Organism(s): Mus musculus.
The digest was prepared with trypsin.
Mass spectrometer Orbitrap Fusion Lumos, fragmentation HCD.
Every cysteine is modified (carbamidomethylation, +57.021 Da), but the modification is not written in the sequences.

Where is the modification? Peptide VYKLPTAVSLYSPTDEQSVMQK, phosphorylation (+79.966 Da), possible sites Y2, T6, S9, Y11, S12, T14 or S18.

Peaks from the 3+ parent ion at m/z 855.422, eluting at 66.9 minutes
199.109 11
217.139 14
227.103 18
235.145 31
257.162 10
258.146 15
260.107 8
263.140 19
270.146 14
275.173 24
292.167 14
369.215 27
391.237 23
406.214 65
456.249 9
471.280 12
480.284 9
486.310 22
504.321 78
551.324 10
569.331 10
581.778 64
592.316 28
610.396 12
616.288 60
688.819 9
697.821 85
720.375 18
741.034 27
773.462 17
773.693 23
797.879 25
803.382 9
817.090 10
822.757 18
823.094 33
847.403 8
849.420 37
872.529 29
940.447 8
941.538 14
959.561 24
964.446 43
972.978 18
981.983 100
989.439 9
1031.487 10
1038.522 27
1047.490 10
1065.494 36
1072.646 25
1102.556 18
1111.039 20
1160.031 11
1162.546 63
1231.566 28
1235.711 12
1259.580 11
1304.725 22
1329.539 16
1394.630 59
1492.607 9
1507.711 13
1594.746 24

Supporting ion data: b11 at 1235.711 and y11 at 1329.539. Fit: S12, not Y11. On the basis of y10(2+) at 581.778, y9 at 1065.494 and y10 at 1162.546, the site that fits is S12, not T14. Compatible with b9 at 959.561, b10 at 1072.646 and y11 at 1329.539: S12. Not compatible: S9. It is on S12, making the peptide VYKLPTAVSLYS[Phospho]PTDEQSVMQK.

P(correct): 0.99
Peaks accounted for: 275.173 y2 | 406.214 y3 | 592.316 y5 | 720.375 y6 | 849.420 y7 | 964.446 y8 | 1065.494 y9 | 1162.546 y10 | 581.778 y10(2+) | 1329.539 y11 | 1492.607 y12 | 263.140 b2 | 391.237 b3 | 504.321 b4 | 773.462 b7 | 872.529 b8 | 959.561 b9 | 480.284 b9(2+) | 1072.646 b10 | 1235.711 b11 | 257.162 y2-18 | 258.146 y2-17 | 1047.490 y9-18 | 1231.566 y11-98 | 616.288 y11-98(2+) | 1394.630 y12-98 | 697.821 y12-98(2+) | 1507.711 y13-98 | 1594.746 y14-98 | 797.879 y14-98(2+) | 981.983 y18-98(2+) | 1038.522 y19-98(2+) | 486.310 b4-18 | 471.280 b9-18(2+) | 1304.725 b12-98 | 235.145 a2 | 822.757 p-98(3+) | 199.109 int(PT) | 260.107 int(MQ) | 270.146 int(PTA) | 292.167 int(YK) | 369.215 int(PTAV) | 456.249 int(PTAVS) | 569.331 int(PTAVSL) | 823.094 p-98(3+) 13C